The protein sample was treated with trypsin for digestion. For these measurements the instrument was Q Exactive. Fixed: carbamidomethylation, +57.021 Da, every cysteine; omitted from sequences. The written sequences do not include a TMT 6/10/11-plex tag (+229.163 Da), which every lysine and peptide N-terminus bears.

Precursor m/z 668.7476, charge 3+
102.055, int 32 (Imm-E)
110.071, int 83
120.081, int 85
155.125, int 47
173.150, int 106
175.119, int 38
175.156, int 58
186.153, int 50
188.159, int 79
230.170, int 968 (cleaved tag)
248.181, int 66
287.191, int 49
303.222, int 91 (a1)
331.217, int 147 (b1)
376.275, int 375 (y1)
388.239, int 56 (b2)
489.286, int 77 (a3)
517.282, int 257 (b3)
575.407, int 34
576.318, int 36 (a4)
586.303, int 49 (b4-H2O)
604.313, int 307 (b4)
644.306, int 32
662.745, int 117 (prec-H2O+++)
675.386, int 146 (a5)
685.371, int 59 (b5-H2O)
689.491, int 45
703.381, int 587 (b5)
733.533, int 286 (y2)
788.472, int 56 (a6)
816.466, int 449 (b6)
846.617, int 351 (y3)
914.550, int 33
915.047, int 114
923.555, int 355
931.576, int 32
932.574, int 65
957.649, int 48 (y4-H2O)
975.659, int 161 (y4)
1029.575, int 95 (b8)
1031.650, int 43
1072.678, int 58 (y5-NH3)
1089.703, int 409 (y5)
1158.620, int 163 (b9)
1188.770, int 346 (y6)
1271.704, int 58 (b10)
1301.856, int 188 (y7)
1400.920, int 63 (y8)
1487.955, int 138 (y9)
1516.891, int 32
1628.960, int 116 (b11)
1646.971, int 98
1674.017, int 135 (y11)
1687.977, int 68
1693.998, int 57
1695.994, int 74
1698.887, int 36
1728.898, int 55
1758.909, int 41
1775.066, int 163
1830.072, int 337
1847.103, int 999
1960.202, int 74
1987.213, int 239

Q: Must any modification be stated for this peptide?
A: No.

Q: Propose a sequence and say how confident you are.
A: TGESVIVNEIKK
Certainty: 99%

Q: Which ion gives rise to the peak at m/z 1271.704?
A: At m/z 1271.704: b10, corresponding to the first 10 residues (TGESVIVNEI), charge 1+.

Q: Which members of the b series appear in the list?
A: b1, b2, b3, b4, b5, b6, b8, b9, b10 and b11.

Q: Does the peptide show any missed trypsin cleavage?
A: 1, located after K11.